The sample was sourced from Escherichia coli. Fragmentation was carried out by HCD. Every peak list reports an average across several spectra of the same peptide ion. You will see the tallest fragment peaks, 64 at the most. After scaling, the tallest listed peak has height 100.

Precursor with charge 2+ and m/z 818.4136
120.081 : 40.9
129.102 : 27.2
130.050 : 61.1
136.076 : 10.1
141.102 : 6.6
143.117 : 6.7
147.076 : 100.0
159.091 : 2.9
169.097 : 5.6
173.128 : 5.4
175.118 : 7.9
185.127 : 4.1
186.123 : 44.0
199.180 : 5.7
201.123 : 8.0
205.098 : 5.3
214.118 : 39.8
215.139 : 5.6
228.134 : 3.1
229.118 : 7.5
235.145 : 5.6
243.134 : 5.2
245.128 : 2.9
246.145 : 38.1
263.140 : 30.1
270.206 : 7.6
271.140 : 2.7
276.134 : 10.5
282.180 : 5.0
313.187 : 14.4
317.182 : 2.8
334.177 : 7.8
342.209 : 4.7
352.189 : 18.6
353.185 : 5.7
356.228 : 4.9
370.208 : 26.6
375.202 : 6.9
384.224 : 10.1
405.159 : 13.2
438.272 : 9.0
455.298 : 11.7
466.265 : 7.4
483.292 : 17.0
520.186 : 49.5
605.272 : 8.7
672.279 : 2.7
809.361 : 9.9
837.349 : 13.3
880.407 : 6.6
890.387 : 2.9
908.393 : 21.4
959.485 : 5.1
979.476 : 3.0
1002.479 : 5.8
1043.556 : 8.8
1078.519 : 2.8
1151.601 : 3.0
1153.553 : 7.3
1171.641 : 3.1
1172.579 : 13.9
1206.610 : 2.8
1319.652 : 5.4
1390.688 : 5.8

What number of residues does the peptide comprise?
Residue count: 15.

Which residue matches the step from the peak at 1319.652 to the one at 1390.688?
gap=71.036; residue=alanine (A); residue mass=71.037

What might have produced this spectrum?
NVVGLPFC[Carbamidomethyl]DIGFAVQ - 0.99

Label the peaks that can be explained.
y1 = 147.076 | y1-NH3 = 130.050 | internal PFC[Carbamidomethyl]D = 520.186 | a2 = 186.123 | immonium F = 120.081 | b2 = 214.118 | y2 = 246.145 | b4 = 370.208 | b5 = 483.292 | b3 = 313.187 | b11 = 1172.579 | internal PFC[Carbamidomethyl] = 405.159 | a5 = 455.298 | internal GFA = 276.134 | y2-NH3 = 229.118 | b5-NH3 = 466.265 | internal GFAV = 375.202 | b13 = 1390.688 | b9 = 1002.479 | b4-NH3 = 353.185 | b12 = 1319.652 | internal GF = 205.098 | a4 = 342.209 | y2-H2O = 228.134 | internal PF = 245.128 | y3 = 317.182

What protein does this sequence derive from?
N-acetyl-gamma-glutamyl-phosphate reductase (argC, P11446), residues 282 to 296.

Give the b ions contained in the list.
b2, b3, b4, b5, b9, b11, b12 and b13.